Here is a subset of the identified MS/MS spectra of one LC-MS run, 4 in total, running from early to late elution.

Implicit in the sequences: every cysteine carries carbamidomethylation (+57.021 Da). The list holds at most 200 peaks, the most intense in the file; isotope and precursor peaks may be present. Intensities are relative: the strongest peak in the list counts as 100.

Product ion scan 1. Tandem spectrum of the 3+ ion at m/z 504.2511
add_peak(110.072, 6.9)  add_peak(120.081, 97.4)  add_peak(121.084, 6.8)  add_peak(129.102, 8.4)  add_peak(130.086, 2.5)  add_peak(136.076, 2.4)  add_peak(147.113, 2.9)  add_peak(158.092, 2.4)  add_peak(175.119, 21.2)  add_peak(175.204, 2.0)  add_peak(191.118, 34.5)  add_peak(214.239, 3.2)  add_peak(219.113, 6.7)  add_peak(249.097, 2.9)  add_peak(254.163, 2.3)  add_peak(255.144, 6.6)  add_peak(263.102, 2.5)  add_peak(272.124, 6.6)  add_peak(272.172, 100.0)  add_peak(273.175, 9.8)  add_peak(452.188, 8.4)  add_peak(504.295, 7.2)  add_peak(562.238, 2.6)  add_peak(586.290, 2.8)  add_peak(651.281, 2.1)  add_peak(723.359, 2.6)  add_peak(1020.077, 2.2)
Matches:
1. AFDGVVAQHAQDPR (highly likely)
Identified fragments: y1+ (175.119); y2+ (272.172); y5+ (586.290); y6+ (723.359); b2+ (219.113); y1-NH3+ (158.092); y2-H2O+ (254.163); y2-NH3+ (255.144); a2+ (191.118); internal FD (263.102); internal DGV (272.124); internal HAQD (452.188); H immonium (110.072); F immonium (120.081); F immonium iso1 (121.084); y2+ iso1 (273.175)

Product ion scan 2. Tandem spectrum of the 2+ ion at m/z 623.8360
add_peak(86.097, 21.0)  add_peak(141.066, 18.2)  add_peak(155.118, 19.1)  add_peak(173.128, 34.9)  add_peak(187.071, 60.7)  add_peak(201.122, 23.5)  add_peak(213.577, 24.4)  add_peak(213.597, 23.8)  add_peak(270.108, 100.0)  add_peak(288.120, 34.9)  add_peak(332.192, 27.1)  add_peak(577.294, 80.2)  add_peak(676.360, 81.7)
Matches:
1. GETVAIVGSTGAGK (highly likely)
Identified fragments: y4+ (332.192); y7+ (577.294); y8+ (676.360); b2+ (187.071); b3+ (288.120); b3-H2O+ (270.108); internal TV-CO (173.128); internal TV (201.122); L/I immonium (86.097)

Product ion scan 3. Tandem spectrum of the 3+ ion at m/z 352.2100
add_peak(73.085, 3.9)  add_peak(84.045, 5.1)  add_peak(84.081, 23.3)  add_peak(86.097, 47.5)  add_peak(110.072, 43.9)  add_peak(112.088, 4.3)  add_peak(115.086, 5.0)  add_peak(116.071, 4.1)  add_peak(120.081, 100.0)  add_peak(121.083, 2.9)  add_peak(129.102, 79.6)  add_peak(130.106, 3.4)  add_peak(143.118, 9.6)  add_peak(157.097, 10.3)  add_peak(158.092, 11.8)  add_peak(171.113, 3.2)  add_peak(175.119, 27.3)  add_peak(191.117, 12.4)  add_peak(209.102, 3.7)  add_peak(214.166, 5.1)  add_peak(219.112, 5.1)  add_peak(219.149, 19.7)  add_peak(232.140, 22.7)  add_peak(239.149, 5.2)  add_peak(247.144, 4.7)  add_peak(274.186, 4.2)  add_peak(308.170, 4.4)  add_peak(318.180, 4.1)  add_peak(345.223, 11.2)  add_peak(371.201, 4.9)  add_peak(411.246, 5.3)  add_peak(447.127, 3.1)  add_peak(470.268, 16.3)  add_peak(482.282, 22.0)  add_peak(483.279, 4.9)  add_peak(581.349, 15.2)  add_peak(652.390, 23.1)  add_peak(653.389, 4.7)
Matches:
1. GVVFAVAHVR (almost certain)
Identified fragments: y1+ (175.119); y2+ (274.186); y3+ (411.246); y4+ (482.282); y5+ (581.349); y6+ (652.390); b2+ (157.097); y1-NH3+ (158.092); y6-NH3++ (318.180); a2+ (129.102); internal AV-CO (143.118); internal AV (171.113); internal FA-CO (191.117); internal AH (209.102); internal FA (219.112); internal VF-CO (219.149); internal VF (247.144); internal VAH (308.170); H immonium (110.072); R-NH3 immonium (112.088); F immonium (120.081); F immonium iso1 (121.083); a2+ iso1 (130.106); y6+ iso1 (653.389)

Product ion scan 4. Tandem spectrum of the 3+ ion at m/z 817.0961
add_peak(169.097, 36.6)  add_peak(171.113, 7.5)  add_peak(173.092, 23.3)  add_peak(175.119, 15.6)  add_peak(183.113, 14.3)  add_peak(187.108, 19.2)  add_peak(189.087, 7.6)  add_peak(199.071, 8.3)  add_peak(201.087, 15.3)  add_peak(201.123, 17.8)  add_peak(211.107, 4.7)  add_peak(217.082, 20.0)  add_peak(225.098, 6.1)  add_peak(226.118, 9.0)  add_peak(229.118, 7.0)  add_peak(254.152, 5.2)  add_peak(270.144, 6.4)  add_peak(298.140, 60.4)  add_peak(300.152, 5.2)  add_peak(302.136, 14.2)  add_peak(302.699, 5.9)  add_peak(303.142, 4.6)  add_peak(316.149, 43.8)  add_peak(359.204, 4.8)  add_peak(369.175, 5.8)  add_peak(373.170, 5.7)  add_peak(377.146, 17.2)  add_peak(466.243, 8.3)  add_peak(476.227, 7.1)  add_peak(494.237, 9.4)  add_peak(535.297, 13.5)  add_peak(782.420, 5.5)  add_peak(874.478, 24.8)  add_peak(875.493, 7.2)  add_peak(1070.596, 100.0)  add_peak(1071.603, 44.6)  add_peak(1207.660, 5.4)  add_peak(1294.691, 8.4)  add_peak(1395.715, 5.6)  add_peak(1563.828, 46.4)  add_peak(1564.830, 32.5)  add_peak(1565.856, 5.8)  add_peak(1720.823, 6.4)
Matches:
1. VSEVATAEVPATSHPVPLENVFR (highly likely)
Identified fragments: y1+ (175.119); y4+ (535.297); y7+ (874.478); y9+ (1070.596); y10+ (1207.660); y11+ (1294.691); y12+ (1395.715); y14+ (1563.828); y14++ (782.420); b2+ (187.108); b3+ (316.149); b2-H2O+ (169.097); b3-H2O+ (298.140); internal VA (171.113); internal AT (173.092); internal TS (189.087); internal SE-H2O (199.071); internal AE (201.087); internal EV-CO (201.123); internal EV-H2O (211.107); internal SE (217.082); internal SH (225.098); internal EV (229.118); internal PAT (270.144); internal TAE (302.136); internal ATAE (373.170); internal PATSH (494.237); internal TAE iso1 (303.142); y9+ iso1 (1071.603); y14+ iso1 (1564.830)

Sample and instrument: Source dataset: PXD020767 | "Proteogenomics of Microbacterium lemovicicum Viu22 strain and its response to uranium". Sample origin: Microbacterium sp. LEw-1055. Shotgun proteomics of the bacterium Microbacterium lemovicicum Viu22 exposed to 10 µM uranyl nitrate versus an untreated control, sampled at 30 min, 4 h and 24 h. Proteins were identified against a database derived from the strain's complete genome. The sample: strain: Viu22. Proteins were subjected to digestion with trypsin. Tandem mass spectra were obtained on Q Exactive HF.